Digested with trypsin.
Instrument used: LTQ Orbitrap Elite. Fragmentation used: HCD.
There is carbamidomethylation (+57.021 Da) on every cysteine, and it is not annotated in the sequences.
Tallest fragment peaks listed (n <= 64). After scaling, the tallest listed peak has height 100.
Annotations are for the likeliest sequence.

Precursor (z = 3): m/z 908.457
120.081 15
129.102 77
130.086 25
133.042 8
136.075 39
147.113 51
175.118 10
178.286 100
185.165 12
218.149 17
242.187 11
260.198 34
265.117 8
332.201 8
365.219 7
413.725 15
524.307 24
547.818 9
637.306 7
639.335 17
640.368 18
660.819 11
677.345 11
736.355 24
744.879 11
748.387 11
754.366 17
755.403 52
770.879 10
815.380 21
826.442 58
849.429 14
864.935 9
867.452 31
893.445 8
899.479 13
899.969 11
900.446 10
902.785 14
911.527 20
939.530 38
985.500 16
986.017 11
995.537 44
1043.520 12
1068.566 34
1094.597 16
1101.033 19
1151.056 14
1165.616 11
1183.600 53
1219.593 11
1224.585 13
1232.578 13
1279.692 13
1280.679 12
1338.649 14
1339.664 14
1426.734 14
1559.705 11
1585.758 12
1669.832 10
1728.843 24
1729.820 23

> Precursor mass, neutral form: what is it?
Mass (neutral) 2722.349 Da, computed as (m/z − 1.00728) × 3.

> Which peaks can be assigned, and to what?
m/z 129.102: y1-H2O
m/z 130.086: y1-NH3
m/z 133.042: imm C(cam)
m/z 136.075: imm Y
m/z 147.113: y1
m/z 242.187: y2-H2O
m/z 260.198: y2
m/z 265.117: internal TY
m/z 413.725: b7^2
m/z 524.307: y4
m/z 547.818: y9^2
m/z 639.335: y5
m/z 640.368: b5
m/z 736.355: y6-H2O
m/z 754.366: y6
m/z 755.403: b6
m/z 770.879: y13^2
m/z 815.380: b14^2
m/z 826.442: b7
m/z 849.429: y7-H2O
m/z 867.452: y7
m/z 902.785: prec-NH3^3
m/z 911.527: a8
m/z 939.530: b8
m/z 985.500: b17^2
m/z 995.537: y8
m/z 1068.566: b9
m/z 1094.597: y9
m/z 1151.056: b20^2
m/z 1183.600: b10
m/z 1232.578: b21^2
m/z 1279.692: y11
m/z 1728.843: b15

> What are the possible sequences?
LRQLEDAIEDCTNAVKLDDTYIK, probability 0.99

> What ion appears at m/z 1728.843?
m/z: 1728.843 | Ion: b15 | Description: the first 15 residues (LRQLEDAIEDCTNAV), charge 1+

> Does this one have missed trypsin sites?
2 missed, following R2 and K16.

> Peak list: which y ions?
y1, y2, y4, y5, y6, y7, y8, y9, y11 and y13.